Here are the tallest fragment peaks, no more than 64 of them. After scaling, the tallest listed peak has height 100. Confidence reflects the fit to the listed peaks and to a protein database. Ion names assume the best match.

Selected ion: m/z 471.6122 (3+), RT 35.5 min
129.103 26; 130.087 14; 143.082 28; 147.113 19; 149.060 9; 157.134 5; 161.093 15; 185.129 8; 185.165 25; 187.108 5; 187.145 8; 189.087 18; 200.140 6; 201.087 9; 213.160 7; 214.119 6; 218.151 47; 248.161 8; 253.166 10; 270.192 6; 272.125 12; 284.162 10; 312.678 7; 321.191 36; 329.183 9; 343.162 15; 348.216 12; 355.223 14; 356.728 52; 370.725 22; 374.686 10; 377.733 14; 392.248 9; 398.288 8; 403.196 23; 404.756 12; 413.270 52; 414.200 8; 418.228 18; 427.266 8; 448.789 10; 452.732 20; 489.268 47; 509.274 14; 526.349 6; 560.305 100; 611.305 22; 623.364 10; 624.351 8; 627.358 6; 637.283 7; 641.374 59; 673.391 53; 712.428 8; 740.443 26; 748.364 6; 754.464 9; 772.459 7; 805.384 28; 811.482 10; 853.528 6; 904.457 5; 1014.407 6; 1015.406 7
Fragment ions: 147.113 -> y(1)+ +K, 218.151 -> y(2)+ +A, 418.228 -> y(4)+ +AE, 489.268 -> y(5)+ +A, 560.305 -> y(6)+ +A, 673.391 -> y(7)+ +L, 772.459 -> y(8)+ +V, 270.192 -> b(2)+ +IR, 398.288 -> b(3)+ +K, 526.349 -> b(4)+ +Q, 641.374 -> b(5)+ +D, 321.191 -> b(5)++, 740.443 -> b(6)+ +V, 370.725 -> b(6)++, 853.528 -> b(7)+ +L, 427.266 -> b(7)++, 129.103 -> y(1)-H2O+, 130.087 -> y(1)-NH3+, 200.140 -> y(2)-H2O+, 329.183 -> y(3)-H2O+, 253.166 -> b(2)-NH3+, 623.364 -> b(5)-H2O+, 624.351 -> b(5)-NH3+, 312.678 -> b(5)-NH3++, 143.082 -> int. AA, 157.134 -> int. LA-CO, 185.129 -> int. LA, 185.165 -> int. VL-CO, 201.087 -> int. AE, 213.160 -> int. VL, 214.119 -> int. AAA, 272.125 -> int. AAE, 343.162 -> int. QDV
Match: IRKQDVLAAAEAK
Confidence: almost certain
Chemical formula: C61H109N19O19
Theoretical neutral mass: 1411.8147 Da
Mass error: +0.0 ppm
Bonds covered: 10 of 12
Measured neutral mass: 1411.815 Da
Order not fixed by the main ion series: I1-R2, A10-E11

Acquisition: Digestion protease: trypsin. Instrument: Q Exactive; fragmentation: HCD.